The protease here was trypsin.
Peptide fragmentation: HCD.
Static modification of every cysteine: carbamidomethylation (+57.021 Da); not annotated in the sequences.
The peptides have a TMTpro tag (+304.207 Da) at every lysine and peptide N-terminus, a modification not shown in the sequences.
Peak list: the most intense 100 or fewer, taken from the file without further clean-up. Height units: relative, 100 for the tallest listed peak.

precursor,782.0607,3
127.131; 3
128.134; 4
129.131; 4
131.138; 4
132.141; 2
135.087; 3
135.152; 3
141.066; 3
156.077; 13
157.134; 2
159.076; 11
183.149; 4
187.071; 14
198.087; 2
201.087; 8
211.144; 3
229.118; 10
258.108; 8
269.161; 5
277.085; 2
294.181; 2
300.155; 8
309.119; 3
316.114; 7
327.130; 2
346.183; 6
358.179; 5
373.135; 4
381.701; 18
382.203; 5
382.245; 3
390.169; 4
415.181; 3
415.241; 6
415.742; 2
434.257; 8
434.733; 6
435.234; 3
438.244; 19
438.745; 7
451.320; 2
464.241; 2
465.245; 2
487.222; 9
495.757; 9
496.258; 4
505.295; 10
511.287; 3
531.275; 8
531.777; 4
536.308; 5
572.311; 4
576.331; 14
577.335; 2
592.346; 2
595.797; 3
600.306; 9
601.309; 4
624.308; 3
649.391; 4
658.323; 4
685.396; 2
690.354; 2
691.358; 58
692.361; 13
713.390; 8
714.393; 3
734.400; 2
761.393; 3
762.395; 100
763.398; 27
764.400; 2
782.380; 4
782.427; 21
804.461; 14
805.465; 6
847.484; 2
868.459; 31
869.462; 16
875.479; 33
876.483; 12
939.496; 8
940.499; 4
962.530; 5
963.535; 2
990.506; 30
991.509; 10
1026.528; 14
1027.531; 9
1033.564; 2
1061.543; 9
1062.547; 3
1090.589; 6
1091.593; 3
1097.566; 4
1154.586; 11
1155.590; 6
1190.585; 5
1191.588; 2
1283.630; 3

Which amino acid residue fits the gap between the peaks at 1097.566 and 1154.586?
The difference is 57.020, which corresponds to glycine (G), residue mass 57.021.

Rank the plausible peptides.
EAADAIDAEGASAPLM[Oxidation]ELLH
ID confidence: very strong

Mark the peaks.
156.077 (y1), 269.161 (y2), 382.245 (y3), 511.287 (y4), 658.323 (y5), 868.459 (y7), 434.733 (y7^2+), 939.496 (y8), 1026.528 (y9), 1097.566 (y10), 1154.586 (y11), 1283.630 (y12), 434.257 (b1), 505.295 (b2), 576.331 (b3), 691.358 (b4), 762.395 (b5), 875.479 (b6), 990.506 (b7), 1061.543 (b8), 1190.585 (b9), 804.461 (y7-64), 962.530 (y9-64), 1033.564 (y10-64), 1090.589 (y11-64), 734.400 (a5), 847.484 (a6), 141.066 (int AS-18), 159.076 (int AS), 183.149 (int PL-28), 187.071 (int AD), 201.087 (int AE), 211.144 (int PL), 229.118 (int ID), 258.108 (int AAD), 277.085 (int M[Oxidation]E), 300.155 (int DAI), 316.114 (int DAE), 358.179 (int PLM[Oxidation]), 373.135 (int DAEG), 390.169 (int LM[Oxidation]E), 415.181 (int DAID), 487.222 (int PLM[Oxidation]E), 600.306 (int PLM[Oxidation]EL), 713.390 (int PLM[Oxidation]ELL), 127.131 (tag reporter), 128.134 (tag reporter), 129.131 (tag reporter), 131.138 (tag reporter), 132.141 (tag reporter), 135.152 (tag reporter), 435.234 (y7^2+ 13C), 577.335 (b3 13C), 601.309 (int PLM[Oxidation]EL 13C), 692.361 (b4 13C), 714.393 (int PLM[Oxidation]ELL 13C), 763.398 (b5 13C), 764.400 (b5 13C2), 805.465 (y7-64 13C), 869.462 (y7 13C), 876.483 (b6 13C), 940.499 (y8 13C), 963.535 (y9-64 13C), 991.509 (b7 13C), 1027.531 (y9 13C), 1062.547 (b8 13C), 1091.593 (y11-64 13C), 1155.590 (y11 13C), 1191.588 (b9 13C)

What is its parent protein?
Junction plakoglobin (Jup, Q02257), residues 616 to 635.

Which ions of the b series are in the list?
b1, b2, b3, b4, b5, b6, b7, b8 and b9.

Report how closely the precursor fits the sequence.
The theoretical value, m/z 782.0602, yields a relative error of +0.6 ppm.

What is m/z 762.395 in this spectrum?
Ion: b5. m/z: 762.395. Corresponds to the first 5 residues (EAADA), charge 1+.